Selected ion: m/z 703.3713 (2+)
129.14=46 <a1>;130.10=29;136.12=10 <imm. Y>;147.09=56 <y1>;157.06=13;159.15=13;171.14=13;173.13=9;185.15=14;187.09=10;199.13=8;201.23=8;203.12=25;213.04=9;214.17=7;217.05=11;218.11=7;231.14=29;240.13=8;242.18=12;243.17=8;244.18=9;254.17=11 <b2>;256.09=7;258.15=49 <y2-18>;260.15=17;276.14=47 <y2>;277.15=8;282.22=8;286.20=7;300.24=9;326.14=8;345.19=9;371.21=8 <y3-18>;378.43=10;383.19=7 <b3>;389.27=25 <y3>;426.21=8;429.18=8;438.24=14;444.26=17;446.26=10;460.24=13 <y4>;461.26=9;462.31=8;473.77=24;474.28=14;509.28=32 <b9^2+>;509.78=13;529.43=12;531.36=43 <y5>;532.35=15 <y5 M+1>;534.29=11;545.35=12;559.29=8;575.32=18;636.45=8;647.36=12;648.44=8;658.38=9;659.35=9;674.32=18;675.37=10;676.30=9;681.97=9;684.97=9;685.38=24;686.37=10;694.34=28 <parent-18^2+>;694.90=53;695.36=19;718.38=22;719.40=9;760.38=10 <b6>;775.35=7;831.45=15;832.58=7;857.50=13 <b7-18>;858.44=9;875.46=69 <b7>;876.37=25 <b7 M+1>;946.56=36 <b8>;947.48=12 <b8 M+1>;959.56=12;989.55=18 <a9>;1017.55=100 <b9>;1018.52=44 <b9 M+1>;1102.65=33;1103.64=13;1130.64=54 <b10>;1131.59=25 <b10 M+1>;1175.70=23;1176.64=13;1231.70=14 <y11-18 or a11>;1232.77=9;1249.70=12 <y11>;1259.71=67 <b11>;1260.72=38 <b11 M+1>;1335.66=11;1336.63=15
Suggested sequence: RPEITYDAALEK 0.99
Chemical formula: C62H100N16O21 | Calculated monoisotopic mass: 1404.7249 Da | Bonds covered: 9 of 11 | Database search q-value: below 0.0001 | Protein: Uncharacterized protein (Nmar_1020, A9A3I4) | Protein positions: 166-177 | Observed mass: 1404.728 Da | Order not fixed by the main ion series: I4-Y6

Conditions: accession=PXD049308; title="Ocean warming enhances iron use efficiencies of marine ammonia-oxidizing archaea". The sample originates from Nitrosopumilus maritimus SCM1. Conditions of this sample: strain: SCM1; material: whole cells; medium: trace metal clean medium with 1 mM ammonia. The enzyme used for digestion was trypsin. Data acquired on Orbitrap Fusion. Fragment m/z values are accurate only to about 0.5.